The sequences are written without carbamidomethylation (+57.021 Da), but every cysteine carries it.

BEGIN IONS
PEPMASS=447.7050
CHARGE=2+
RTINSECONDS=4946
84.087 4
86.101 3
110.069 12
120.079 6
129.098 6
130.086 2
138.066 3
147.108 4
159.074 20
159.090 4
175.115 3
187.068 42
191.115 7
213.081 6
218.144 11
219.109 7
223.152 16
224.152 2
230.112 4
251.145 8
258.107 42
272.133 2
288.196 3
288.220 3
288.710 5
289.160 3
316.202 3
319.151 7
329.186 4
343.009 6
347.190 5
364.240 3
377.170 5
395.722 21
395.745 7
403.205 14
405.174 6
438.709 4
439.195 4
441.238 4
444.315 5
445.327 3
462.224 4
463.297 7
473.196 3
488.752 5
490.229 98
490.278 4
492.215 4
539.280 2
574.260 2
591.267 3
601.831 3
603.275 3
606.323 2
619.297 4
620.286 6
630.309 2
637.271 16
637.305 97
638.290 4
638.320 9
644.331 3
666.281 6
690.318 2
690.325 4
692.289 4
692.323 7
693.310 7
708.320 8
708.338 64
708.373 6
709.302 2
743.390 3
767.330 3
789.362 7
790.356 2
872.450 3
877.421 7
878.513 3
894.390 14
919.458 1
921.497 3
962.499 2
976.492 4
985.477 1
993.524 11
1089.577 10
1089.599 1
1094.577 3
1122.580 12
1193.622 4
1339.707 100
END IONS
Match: DAAFSNNR (prob. 99%)
Modified residues: none
Monoisotopic mass: 893.3991 Da
Intensity explained: 47%
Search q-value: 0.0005
Observed mass: 893.395 Da
Order not shown by the fragments: D1-A2
Assignments: 175.115 -> y1; 289.160 -> y2; 403.205 -> y3; 490.229 -> y4; 637.305 -> y5; 319.151 -> y5²⁺; 708.338 -> y6; 187.068 -> b2; 258.107 -> b3; 405.174 -> b4; 492.215 -> b5; 272.133 -> y2-NH3; 619.297 -> y5-H2O; 620.286 -> y5-NH3; 690.325 -> y6-H2O; 159.074 -> a2; 230.112 -> a3; 438.709 -> parent-H2O²⁺; 439.195 -> parent-NH3²⁺; 120.079 -> F immonium

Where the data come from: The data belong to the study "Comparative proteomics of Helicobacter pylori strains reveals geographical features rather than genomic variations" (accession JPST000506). Recorded for this sample: organism: Helicobacter pylori. Proteins were proteolysed with trypsin.